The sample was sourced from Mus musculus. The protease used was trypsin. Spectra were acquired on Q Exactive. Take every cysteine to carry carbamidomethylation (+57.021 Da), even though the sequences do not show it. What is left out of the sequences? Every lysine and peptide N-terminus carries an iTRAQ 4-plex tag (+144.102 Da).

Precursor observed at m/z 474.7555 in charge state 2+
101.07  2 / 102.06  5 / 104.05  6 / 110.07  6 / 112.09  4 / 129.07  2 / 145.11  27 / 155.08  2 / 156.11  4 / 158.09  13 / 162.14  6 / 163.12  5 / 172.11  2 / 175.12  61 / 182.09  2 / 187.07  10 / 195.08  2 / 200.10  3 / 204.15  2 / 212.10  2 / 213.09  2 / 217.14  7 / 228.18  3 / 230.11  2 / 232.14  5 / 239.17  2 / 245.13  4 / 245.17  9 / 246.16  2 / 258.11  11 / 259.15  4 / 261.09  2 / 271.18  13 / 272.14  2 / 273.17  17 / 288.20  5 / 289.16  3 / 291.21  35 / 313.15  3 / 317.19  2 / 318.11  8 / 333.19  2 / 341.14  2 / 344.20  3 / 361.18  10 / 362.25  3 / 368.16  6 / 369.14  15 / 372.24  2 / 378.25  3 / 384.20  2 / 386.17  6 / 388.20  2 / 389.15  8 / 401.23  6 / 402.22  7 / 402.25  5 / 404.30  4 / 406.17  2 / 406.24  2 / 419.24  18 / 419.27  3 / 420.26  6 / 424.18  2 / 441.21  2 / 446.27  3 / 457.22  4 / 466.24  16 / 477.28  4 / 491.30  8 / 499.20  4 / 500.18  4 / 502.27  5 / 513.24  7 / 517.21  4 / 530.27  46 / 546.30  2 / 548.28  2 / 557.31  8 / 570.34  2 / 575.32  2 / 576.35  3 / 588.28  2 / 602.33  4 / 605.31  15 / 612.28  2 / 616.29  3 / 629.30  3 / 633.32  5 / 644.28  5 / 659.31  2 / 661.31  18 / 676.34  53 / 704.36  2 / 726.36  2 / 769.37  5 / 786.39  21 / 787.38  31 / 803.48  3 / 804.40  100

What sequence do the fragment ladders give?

Since the precursor at m/z 474.7555 has charge 2+, its neutral mass is 947.496 Da.

y-ion ladder, read starting at the C-terminus, from H2O plus a proton (19.018):
y1 175.12: +156.10 = R
y2 288.20: +113.08 = L/I
y3 419.24: +131.04 = M
y4 548.28: +129.04 = E
y5 605.31: +57.03 = G
y6 676.34: +71.03 = A
Interval from the last y ion to the full peptide (MH+): 272.16 = Q with the terminal +144.10

Starting from a proton (1.007), the b series reads from the N-terminus:
b1 273.17: +272.16 = Q with the terminal +144.10
b2 344.20: +71.03 = A
b3 401.23: +57.03 = G
b4 530.27: +129.04 = E
b5 661.31: +131.04 = M
Gap from the last b ion to MH+ - H2O: 269.18 = a mass that would fit L/I + R

QAGEMIR is the matched peptide, and its calculated mass is 947.498 Da. Note that the steps do not separate L from I.

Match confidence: 0.99
Fragment annotation:
  175.12 y(1)
  288.20 y(2)
  419.24 y(3)
  548.28 y(4)
  605.31 y(5)
  676.34 y(6)
  273.17 b(1)
  344.20 b(2)
  401.23 b(3)
  530.27 b(4)
  661.31 b(5)
  158.09 y(1)-NH3
  271.18 y(2)-NH3
  402.22 y(3)-NH3
  588.28 y(5)-NH3
  659.31 y(6)-NH3
  384.20 b(3)-NH3
  513.24 b(4)-NH3
  644.28 b(5)-NH3
  245.17 a(1)
  502.27 a(4)
  633.32 a(5)
  466.24 parent-NH3++
  258.11 internal-AGE
  318.11 internal-GEM
  389.15 internal-AGEM
  101.07 imm. Q
  102.06 imm. E
  104.05 imm. M
  112.09 imm. R-NH3
  145.11 whole tag